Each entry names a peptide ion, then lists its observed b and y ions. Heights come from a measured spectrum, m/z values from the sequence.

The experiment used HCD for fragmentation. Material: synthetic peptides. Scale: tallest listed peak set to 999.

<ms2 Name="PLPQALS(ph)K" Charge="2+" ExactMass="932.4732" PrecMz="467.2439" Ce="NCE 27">
<mz_values>147.113 211.144 314.111 362.175 498.232 507.293 723.344 836.428</mz_values>
<intensity_values>40 999 30 40 20 20 699 20</intensity_values>
<assignment>"y1" "b2" "y2" "y6++" "y4" "b5" "y6" "y7"</assignment>
</ms2>

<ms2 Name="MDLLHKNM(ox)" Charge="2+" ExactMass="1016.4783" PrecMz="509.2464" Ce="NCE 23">
<mz_values>166.053 247.075 360.159 386.213 408.191 443.726 545.250 658.334</mz_values>
<intensity_values>250 250 749 749 250 250 999 500</intensity_values>
<assignment>"y1" "b2" "b3" "y6++" "y3" "y7++" "y4" "y5"</assignment>
</ms2>

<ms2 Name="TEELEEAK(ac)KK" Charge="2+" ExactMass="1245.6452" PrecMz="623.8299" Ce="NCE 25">
<mz_values>147.113 231.098 275.208 360.140 444.263 445.313 473.224 508.785 516.350 573.306 645.393 774.436 887.520 972.452 1016.562 1100.547</mz_values>
<intensity_values>200 999 140 579 70 110 200 909 160 310 390 749 649 130 799 130</intensity_values>
<assignment>"y1" "b2" "y2" "b3" "y7++" "y3" "b4" "y8++" "y4" "y9++" "y5" "y6" "y7" "b8" "y8" "b9"</assignment>
</ms2>